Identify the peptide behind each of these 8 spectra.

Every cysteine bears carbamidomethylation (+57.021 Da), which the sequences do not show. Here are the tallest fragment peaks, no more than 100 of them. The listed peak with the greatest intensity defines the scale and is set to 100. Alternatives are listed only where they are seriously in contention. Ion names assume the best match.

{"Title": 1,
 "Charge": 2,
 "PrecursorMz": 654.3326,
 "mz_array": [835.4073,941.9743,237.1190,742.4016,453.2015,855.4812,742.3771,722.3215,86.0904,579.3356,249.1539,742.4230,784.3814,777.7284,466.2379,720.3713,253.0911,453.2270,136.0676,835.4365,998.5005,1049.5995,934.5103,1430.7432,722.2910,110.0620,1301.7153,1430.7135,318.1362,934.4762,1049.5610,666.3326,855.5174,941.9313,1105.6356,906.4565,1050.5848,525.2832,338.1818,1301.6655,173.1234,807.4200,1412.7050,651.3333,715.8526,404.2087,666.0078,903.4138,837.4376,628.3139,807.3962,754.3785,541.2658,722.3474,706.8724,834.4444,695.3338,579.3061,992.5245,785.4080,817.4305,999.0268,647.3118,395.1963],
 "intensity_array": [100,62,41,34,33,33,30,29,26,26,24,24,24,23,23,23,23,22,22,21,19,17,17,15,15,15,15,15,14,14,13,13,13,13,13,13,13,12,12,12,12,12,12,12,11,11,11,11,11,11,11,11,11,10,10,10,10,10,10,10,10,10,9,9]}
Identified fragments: 338.1818 = y2; 395.1963 = y7-H2O(2+); 404.2087 = y7(2+); 453.2015 = y3; 628.3139 = b6-NH3; 720.3713 = y6; 807.3962 = y7; 855.4812 = b8
Suggested sequence: RRSTSGLPDYR
ID confidence: highly likely, 90%
Stretches of unproven order: R1-T4, G6-P8, Y10-R11

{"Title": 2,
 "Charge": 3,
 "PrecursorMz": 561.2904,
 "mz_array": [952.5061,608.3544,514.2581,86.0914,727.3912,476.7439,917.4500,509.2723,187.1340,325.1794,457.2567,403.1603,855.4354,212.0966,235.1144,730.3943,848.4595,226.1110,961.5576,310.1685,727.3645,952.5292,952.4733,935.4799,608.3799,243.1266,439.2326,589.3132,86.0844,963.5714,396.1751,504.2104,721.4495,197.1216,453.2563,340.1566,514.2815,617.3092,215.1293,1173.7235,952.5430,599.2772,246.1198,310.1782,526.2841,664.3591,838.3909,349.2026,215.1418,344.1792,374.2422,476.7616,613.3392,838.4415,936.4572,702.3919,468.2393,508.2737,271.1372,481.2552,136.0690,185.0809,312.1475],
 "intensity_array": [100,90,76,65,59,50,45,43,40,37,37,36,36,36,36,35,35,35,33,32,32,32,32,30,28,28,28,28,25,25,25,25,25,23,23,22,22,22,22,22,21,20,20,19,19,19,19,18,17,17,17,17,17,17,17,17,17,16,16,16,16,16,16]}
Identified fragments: 215.1418 = b2; 271.1372 = internal NVG; 310.1782 = y2; 344.1792 = internal TLE; 403.1603 = internal LEC; 439.2326 = y3-H2O; 457.2567 = b4; 468.2393 = y8-NH3(2+); 476.7439 = y8(2+); 504.2104 = internal TLEC; 514.2581 = y4; 599.2772 = b5-H2O; 613.3392 = y5; 727.3645 = y6; 730.3943 = b6; 855.4354 = y7; 935.4799 = y8-NH3; 952.4733 = y8
Suggested sequence: ITLECLPQNVGFYK
ID confidence: almost certain, 99%
Stretches of unproven order: I1-T2, L3-E4, C5-L6, G11-F12, Y13-K14

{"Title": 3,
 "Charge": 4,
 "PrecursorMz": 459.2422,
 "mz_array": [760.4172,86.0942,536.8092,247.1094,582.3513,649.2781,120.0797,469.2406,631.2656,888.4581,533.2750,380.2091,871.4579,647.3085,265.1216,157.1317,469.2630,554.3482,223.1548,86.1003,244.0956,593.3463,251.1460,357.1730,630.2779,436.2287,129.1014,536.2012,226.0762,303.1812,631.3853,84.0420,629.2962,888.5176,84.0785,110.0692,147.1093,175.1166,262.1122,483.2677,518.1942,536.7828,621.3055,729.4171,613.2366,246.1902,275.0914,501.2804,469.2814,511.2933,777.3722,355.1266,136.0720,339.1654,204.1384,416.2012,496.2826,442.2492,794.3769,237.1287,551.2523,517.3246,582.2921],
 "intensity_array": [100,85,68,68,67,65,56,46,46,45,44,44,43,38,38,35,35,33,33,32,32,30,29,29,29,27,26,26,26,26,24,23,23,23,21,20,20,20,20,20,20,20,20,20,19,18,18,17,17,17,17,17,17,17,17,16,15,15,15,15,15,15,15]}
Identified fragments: 86.0942 = imm. L/I; 129.1014 = y1-H2O; 265.1216 = a2; 436.2287 = y7-NH3(2+); 501.2804 = y8(2+); 517.3246 = y4; 518.1942 = b4-H2O; 536.2012 = b4; 536.8092 = y9(2+); 593.3463 = y10(2+); 631.2656 = b5-H2O; 631.3853 = y5; 649.2781 = b5; 760.4172 = y6; 871.4579 = y7-NH3
Suggested sequence: EYENIIALQENELKK
ID confidence: almost certain, 99%
Stretches of unproven order: E1-N4, L8-Q9, E12-K15

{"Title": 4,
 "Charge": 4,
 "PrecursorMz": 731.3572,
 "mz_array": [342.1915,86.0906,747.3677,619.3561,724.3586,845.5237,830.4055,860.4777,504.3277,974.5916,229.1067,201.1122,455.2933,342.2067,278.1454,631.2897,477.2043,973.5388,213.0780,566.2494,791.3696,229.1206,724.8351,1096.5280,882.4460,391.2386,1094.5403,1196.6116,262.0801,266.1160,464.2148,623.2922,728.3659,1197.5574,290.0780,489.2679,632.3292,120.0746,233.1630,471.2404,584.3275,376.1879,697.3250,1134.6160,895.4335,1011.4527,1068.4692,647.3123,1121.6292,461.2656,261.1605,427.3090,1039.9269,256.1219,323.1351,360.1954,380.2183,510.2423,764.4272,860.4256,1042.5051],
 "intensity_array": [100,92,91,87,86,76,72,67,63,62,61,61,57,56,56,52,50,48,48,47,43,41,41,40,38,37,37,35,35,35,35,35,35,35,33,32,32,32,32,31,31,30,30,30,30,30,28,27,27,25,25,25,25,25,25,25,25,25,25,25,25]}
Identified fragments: 266.1160 = b3-H2O; 323.1351 = b4-H2O; 391.2386 = y3; 504.3277 = y4; 566.2494 = b6; 619.3561 = y5; 623.2922 = b7; 632.3292 = y10(2+); 647.3123 = b14(2+); 724.3586 = b16(2+); 845.5237 = y7; 1011.4527 = b11; 1134.6160 = y9
Suggested sequence: GPEGPQGPPGHQGPPGPDECEILDIIMK
ID confidence: highly likely, 90%
Stretches of unproven order: G1-Q6, P8-H11, Q12-P14, P15-G16, P17-D18, C20-E21, I26-K28

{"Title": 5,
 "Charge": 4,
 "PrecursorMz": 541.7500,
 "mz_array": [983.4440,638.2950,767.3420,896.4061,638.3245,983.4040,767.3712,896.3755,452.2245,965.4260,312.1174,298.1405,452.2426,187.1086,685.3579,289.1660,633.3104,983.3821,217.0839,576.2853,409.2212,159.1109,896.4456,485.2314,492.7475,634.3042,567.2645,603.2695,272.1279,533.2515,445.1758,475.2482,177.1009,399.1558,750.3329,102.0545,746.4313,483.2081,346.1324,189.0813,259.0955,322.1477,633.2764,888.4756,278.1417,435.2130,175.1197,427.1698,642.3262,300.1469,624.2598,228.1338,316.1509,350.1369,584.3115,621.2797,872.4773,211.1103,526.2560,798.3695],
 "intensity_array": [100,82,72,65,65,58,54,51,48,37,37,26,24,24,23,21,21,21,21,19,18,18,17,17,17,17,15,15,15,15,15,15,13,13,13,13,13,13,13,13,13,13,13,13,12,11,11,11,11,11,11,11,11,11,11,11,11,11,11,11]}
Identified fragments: 102.0545 = imm. E; 175.1197 = y1; 211.1103 = b2-NH3; 228.1338 = b2; 409.2212 = y7(2+); 475.2482 = y3; 485.2314 = b4; 576.2853 = y4; 584.3115 = b5; 633.3104 = y5; 888.4756 = y8; 896.3755 = y17-NH3(2+)
Suggested sequence: QVQEVSSDGGCEAALGTHYR
ID confidence: highly likely, 90%
Stretches of unproven order: Q1-V2, Q3-E4, S6-E12, A14-L15, H18-Y19

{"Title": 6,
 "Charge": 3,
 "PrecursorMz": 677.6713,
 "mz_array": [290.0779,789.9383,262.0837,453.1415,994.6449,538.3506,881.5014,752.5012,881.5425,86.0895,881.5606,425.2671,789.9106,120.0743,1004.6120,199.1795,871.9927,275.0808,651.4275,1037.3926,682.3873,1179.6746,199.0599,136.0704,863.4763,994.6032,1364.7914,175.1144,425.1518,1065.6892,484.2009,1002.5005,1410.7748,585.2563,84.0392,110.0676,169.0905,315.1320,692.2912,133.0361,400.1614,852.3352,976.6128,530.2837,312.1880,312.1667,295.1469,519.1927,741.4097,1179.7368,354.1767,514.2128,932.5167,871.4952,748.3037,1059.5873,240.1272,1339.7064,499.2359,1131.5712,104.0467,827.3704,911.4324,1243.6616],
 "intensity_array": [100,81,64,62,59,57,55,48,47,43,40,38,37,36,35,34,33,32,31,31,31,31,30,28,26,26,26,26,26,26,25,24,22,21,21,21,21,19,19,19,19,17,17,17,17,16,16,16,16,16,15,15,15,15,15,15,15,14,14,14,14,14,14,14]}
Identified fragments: 262.0837 = a2; 290.0779 = b2; 295.1469 = y2-NH3; 425.1518 = a3; 425.2671 = y3; 453.1415 = b3; 514.2128 = internal PAACN; 538.3506 = y4; 651.4275 = y5; 741.4097 = y13(2+); 789.9383 = y14(2+); 976.6128 = y8-H2O; 994.6032 = y8; 1037.3926 = b9; 1179.6746 = y10; 1339.7064 = y11; 1410.7748 = y12
Suggested sequence: CEYPAACNALETLLIHR
ID confidence: almost certain, 99%
Stretches of unproven order: C1-E2, N8-A9, L10-T12, I15-R17

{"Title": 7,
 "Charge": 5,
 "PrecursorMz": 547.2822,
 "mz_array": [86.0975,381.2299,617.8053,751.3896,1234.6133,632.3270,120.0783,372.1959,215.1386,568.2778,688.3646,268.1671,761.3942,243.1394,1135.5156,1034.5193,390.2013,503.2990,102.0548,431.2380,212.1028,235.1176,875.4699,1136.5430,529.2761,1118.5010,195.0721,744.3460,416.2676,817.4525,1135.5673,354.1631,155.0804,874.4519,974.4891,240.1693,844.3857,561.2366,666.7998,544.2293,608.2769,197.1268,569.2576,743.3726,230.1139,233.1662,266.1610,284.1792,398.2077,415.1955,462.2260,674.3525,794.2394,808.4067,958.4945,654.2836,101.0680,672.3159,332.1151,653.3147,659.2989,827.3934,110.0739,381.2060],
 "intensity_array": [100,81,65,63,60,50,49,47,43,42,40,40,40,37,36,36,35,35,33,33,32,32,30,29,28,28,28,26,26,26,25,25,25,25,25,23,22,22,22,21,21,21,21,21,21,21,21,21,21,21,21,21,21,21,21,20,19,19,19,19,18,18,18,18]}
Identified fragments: 86.0975 = imm. L/I; 102.0548 = a1; 110.0739 = imm. H; 120.0783 = imm. F; 212.1028 = internal NP; 215.1386 = a2; 230.1139 = internal TQ; 243.1394 = b2; 266.1610 = y2-H2O; 268.1671 = internal PGI; 284.1792 = y2; 372.1959 = b3-H2O; 381.2299 = y3; 390.2013 = b3; 415.1955 = internal TQAN; 503.2990 = b4; 568.2778 = y9(2+); 617.8053 = y10(2+); 632.3270 = y5; 674.3525 = y11(2+); 743.3726 = y6-H2O; 744.3460 = y6-NH3; 751.3896 = y13(2+); 808.4067 = y14(2+); 817.4525 = b7; 874.4519 = y7; 958.4945 = y17(2+); 1118.5010 = y9-NH3; 1135.5156 = y9; 1234.6133 = y10
Suggested sequence: EIFISNITQANPGIVTCLENHPHK
ID confidence: highly likely, 90%
Stretches of unproven order: E1-I2, S5-I7, T8-A10, P12-G13, T16-C17, L18-E19, N20-H21, H23-K24

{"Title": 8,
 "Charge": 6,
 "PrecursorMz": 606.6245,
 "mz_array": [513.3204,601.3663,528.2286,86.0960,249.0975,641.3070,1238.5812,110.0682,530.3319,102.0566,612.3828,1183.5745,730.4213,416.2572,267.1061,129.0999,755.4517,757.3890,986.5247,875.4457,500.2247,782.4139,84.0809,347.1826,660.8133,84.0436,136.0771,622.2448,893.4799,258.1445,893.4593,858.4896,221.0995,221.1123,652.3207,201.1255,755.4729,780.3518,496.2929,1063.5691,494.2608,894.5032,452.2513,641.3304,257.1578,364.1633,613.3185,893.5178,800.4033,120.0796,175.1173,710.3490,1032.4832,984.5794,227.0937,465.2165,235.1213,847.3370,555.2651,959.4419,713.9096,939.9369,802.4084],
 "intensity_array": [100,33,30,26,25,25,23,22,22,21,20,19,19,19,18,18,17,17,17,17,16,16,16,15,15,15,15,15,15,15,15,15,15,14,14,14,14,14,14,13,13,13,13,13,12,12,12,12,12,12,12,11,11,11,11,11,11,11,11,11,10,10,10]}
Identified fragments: 84.0436 = imm. E-H2O; 86.0960 = imm. L/I; 102.0566 = imm. E; 120.0796 = imm. F; 175.1173 = y1; 257.1578 = y4(2+); 364.1633 = internal PHE; 416.2572 = y3; 496.2929 = y4-NH3; 500.2247 = a5; 513.3204 = y4; 528.2286 = b5; 612.3828 = y5; 641.3070 = b6; 660.8133 = b12(2+); 710.3490 = b13(2+); 802.4084 = b15(2+); 939.9369 = b17(2+); 1183.5745 = b11
Suggested sequence: FGGEHIPNSPFHVLACDPLPHEEEPSEVPQLR
ID confidence: highly likely, 90%
Stretches of unproven order: F1-H5, P7-F11, L14-A15, C16-D17, P18-E27, Q30-L31

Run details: Sampled organism(s): Homo sapiens. Fibroblast protein digest analysed without prefractionation on a 2 m monolithic silica C18 capillary column, TripleTOF 5600; searched with ProteinPilot, X!Tandem and Comet against UniProt/Swiss-Prot human, 1% FDR by target-decoy. enzyme=trypsin. The measurements were made on TripleTOF 5600.